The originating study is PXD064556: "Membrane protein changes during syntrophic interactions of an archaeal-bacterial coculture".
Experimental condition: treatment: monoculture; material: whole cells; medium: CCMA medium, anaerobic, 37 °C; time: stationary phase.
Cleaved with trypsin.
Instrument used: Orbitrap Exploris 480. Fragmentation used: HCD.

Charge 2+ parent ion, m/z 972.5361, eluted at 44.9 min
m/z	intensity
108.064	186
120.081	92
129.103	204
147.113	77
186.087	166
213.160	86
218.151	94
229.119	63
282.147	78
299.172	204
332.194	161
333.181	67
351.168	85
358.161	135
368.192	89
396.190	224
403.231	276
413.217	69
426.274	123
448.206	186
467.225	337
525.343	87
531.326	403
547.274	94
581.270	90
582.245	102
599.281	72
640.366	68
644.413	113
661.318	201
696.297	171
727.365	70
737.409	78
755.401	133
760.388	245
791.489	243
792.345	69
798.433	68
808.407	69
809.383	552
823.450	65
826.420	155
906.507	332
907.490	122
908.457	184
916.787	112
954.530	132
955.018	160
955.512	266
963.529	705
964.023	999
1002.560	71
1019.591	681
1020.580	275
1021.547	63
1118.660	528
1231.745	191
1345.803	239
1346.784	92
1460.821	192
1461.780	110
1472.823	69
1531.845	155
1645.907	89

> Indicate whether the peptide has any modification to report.
No reportable modification.

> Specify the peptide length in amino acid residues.
It has 18 residues.

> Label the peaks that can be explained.
147.113 y1 +K
218.151 y2 +A
332.194 y3 +N
403.231 y4 +A
531.326 y5 +K
644.413 y6 +I
791.489 y7 +F
906.507 y8 +D
1019.591 y9 +I
1118.660 y10 +V
1231.745 y11 +L
1345.803 y12 +N
1460.821 y13 +D
1531.845 y14 +A
1645.907 y15 +N
823.450 y15 2+
186.087 b2 +QG
299.172 b3 +L
413.217 b4 +N
599.281 b6 +AD
129.103 y1-H2O
1002.560 y9-NH3
282.147 b3-NH3
396.190 b4-NH3
467.225 b5-NH3
581.270 b6-H2O
696.297 b7-NH3
808.407 b8-H2O
809.383 b8-NH3
908.457 b9-NH3
1021.547 b10-NH3
798.433 b15-NH3 2+
963.529 precursor-H2O 2+
964.023 precursor-NH3 2+
213.160 int(LV)
229.119 int(ID)
120.081 Imm-F

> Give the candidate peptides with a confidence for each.
QGLNADNLVIDFIKANAK
Assignment confidence: 99%

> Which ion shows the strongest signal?
The ion precursor-NH3 2+ accounts for m/z 964.023: the whole peptide after loss of ammonia.

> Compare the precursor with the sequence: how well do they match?
m/z (calc) = 972.5311; error = +5.2 ppm.